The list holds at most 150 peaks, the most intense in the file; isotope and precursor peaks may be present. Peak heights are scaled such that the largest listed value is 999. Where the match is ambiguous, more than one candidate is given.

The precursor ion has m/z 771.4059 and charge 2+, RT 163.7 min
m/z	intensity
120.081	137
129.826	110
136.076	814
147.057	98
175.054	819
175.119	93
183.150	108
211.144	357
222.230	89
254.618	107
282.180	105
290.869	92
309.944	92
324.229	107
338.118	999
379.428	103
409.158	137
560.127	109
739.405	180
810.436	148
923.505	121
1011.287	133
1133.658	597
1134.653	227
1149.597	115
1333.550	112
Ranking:
  [Carbamyl]-MYAPLLAAFTTTAK (confidence 40%)
Matched peaks: 338.118 is b2, 175.054 is b1, 136.076 is imm(Y), 1133.658 is y11, 211.144 is int(PL), 1134.653 is y11 M+1, 739.405 is y7, 810.436 is y8, 409.158 is b3, 120.081 is imm(F), 183.150 is int(PL-CO), 324.229 is int(PLL), 282.180 is int(APL), 147.057 is a1

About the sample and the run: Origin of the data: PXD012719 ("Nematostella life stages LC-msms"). Species sampled: Nematostella vectensis. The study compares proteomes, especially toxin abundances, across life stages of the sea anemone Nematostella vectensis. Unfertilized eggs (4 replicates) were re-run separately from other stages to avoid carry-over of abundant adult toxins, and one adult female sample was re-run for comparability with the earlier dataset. Protein digestion was performed with trypsin. Instrument: Q Exactive, HCD.